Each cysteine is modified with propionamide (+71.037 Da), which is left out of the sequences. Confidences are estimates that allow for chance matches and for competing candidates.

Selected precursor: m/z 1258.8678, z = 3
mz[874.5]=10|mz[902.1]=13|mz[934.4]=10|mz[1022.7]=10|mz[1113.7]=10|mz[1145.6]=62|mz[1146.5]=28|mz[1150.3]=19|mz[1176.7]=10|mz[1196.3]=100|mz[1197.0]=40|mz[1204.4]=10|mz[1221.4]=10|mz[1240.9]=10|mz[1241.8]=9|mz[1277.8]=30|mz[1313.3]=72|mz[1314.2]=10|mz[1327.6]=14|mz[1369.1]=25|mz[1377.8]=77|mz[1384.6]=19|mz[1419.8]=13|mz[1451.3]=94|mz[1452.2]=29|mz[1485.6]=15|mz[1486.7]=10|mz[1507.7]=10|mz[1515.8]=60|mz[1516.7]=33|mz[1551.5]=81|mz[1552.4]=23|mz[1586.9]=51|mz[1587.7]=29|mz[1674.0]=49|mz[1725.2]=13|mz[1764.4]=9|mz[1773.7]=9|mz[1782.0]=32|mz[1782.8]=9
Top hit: LVDTCAAEFEAYTPYYYSTYEM[Oxidation]EDESRPDTK
Estimated confidence: 90%
Mods: oxidation on M22
Molecular formula: C166H236N36O61S2
Calculated mass: 3773.5913 Da
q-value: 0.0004
Stretches of unproven order: L1-V2, D3-T4, A7-E8, P14-D29, T30-K31
Peak labels: 874.5 is b8+ | 1145.6 is y18++ | 1150.3 is b10+ or y28+++ | 1196.3 is y19++ | 1221.4 is b11+ | 1277.8 is y20++ | 1313.3 is y21++ | 1377.8 is y22++ | 1384.6 is b12+ | 1451.3 is y23++ | 1485.6 is b13+ | 1486.7 is b13+ 13C | 1515.8 is y24++ or y12+ | 1551.5 is y25++ | 1586.9 is y26++ | 1674.0 is y27++ | 1764.4 is b29++ | 1782.0 is y29++

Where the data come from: Recorded for this sample: run type: fraction series; organism: Methanosaeta and Candidatus Velamenicoccus archaeovorus (enrichment culture); material: cells; medium: methanogenic medium with limonene as carbon source; extract: 10 000 S pellet (10kS cells); fraction: gel slice 02. The protease used was trypsin. Setup: LTQ Orbitrap Velos, CID. Fragments were measured at unit resolution, so match them within 0.5 m/z.